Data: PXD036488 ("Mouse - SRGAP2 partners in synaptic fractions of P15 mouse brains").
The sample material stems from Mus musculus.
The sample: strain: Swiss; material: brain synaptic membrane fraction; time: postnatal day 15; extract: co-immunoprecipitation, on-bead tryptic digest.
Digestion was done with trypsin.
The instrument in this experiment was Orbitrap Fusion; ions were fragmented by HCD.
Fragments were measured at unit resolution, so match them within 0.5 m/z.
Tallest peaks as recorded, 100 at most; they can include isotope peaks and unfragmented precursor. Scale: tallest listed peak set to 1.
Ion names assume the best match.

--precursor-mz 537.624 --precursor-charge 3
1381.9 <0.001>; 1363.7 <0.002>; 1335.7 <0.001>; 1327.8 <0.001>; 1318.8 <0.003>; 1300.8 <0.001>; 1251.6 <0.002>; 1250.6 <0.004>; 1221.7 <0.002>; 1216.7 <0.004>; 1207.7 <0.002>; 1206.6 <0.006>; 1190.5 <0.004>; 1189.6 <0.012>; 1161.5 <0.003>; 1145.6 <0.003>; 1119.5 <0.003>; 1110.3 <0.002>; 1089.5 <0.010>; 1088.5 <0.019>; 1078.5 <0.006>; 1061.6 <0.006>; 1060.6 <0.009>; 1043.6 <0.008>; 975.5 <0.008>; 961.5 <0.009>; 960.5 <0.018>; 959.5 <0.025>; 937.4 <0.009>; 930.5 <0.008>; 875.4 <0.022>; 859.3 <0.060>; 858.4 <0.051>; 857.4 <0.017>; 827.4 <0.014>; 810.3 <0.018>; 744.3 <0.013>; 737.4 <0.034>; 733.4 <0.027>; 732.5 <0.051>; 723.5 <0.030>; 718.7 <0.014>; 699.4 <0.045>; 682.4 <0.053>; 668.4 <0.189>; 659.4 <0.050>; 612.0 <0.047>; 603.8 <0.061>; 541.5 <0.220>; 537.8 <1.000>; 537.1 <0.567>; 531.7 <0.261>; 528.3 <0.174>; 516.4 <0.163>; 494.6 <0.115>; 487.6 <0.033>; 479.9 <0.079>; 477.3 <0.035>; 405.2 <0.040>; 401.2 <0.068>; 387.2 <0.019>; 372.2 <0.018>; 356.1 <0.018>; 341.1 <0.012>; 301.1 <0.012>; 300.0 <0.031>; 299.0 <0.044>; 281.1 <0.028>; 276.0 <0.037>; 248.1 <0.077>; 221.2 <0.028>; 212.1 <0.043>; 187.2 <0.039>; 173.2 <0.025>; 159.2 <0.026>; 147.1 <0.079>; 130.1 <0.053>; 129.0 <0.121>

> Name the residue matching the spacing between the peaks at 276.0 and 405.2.
The separation is 129.2, consistent with glutamate (E) at residue mass 129.0.

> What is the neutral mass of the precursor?
In daltons, 1609.850, from (m/z − 1.00728) × 3.

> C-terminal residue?
Lysine, symbol K.

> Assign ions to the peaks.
{"129.0": "y1-H2O", "147.1": "y1", "248.1": "y2", "276.0": "b2", "341.1": "b5++", "387.2": "b3-H2O", "401.2": "y7++", "405.2": "b3", "531.7": "prec-H2O+++", "603.8": "y10++", "659.4": "y11-H2O++", "668.4": "y11++", "682.4": "b11++", "723.5": "y12-H2O++", "732.5": "y12++", "744.3": "y6", "810.3": "b6", "930.5": "y8", "1043.6": "y9", "1189.6": "y10-NH3", "1190.5": "y10-NH3 iso1", "1206.6": "y10", "1207.7": "y10 iso1", "1250.6": "b10", "1251.6": "b10 iso1", "1335.7": "y11", "1363.7": "b11"}

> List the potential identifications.
M[Oxidation]KEYLEGRNLITK
Estimated confidence: 0.99